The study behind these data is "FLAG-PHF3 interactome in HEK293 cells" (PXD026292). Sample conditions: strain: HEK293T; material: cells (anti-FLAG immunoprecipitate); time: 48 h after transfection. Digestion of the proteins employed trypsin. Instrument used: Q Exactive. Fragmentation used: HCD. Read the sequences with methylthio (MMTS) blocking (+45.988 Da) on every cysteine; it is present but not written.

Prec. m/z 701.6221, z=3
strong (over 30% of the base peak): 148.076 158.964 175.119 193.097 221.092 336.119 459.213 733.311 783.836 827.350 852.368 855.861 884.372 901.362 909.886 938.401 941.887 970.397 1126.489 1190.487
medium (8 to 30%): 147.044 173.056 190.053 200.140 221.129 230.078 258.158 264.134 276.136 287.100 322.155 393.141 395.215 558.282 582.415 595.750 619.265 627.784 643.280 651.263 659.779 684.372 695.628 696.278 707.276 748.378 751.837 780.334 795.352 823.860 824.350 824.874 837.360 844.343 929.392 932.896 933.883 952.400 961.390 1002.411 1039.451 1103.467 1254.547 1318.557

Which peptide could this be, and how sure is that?
YGDGGSTFQSTTGHCVHM(+15.99)R, probability 0.99

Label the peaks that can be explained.
  173.056 internal GD
  175.119 y1
  193.097 a2
  221.092 b2
  230.078 internal GDG
  258.158 y2-CH4SO
  276.136 internal FQ
  287.100 internal GDGG
  322.155 y2
  336.119 b3
  393.141 b4
  395.215 y3-CH4SO
  459.213 y3
  558.282 y4
  595.750 y10^2+
  643.280 y5-CH4SO
  651.263 y11-NH3^2+
  659.779 y11^2+
  707.276 y5
  733.311 y12^2+
  751.837 y13-CH4SO^2+
  783.836 y13^2+
  795.352 y14-CH4SO^2+
  823.860 y15-CH4SO^2+
  827.350 y14^2+
  837.360 y7-CH4SO
  844.343 y6
  855.861 y15^2+
  884.372 y16^2+
  901.362 y7
  909.886 y17-CH4SO^2+
  938.401 y18-CH4SO^2+
  941.887 y17^2+
  961.390 y18-H2O^2+
  970.397 y18^2+
  1002.411 y8
  1103.467 y9
  1126.489 y10-CH4SO
  1190.487 y10
  1254.547 y11-CH4SO
  1318.557 y11